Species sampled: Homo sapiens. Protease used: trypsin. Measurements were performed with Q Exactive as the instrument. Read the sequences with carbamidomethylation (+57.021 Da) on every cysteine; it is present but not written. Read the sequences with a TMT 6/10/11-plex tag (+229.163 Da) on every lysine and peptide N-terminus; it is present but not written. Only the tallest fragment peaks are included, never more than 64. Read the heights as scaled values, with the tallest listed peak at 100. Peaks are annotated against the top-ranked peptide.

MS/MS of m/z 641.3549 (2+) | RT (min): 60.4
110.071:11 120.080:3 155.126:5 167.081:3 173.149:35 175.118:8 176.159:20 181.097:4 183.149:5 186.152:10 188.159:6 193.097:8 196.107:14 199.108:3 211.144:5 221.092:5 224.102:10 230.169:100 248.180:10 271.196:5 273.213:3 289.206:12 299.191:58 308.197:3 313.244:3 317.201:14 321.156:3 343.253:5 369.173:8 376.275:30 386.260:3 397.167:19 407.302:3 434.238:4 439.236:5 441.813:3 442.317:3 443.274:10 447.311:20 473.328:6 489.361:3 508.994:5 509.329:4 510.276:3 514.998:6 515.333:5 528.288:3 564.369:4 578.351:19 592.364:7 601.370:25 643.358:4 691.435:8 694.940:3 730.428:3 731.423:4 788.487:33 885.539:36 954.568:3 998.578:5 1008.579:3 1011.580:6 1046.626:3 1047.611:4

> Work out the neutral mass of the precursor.
(m/z − 1.00728) × 2 = 1280.695 Da.

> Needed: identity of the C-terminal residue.
Residue: lysine (K).

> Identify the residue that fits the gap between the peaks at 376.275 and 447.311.
The residue mass of alanine (A) is 71.037, which matches the gap of 71.036.

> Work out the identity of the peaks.
376.275 = y(1); 447.311 = y(2); 578.351 = y(3); 691.435 = y(4); 788.487 = y(5); 885.539 = y(6); 443.274 = y(6) 2+; 397.167 = b(1); 369.173 = a(1); 592.364 = p-H3PO4 2+; 308.197 = int(PPL); 439.236 = int(PPLM); 510.276 = int(PPLMA); 230.169 = whole tag

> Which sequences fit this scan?
S[Phospho]PPLMAK (prob. 0.99)

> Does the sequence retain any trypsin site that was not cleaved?
Zero missed sites.

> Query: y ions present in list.
y1, y2, y3, y4, y5 and y6.

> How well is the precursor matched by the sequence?
Calculated m/z 641.3557 implies an error of -1.3 ppm.

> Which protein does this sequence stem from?
DENN domain-containing protein 4C (DENND4C, Q5VZ89), residues 741 to 747.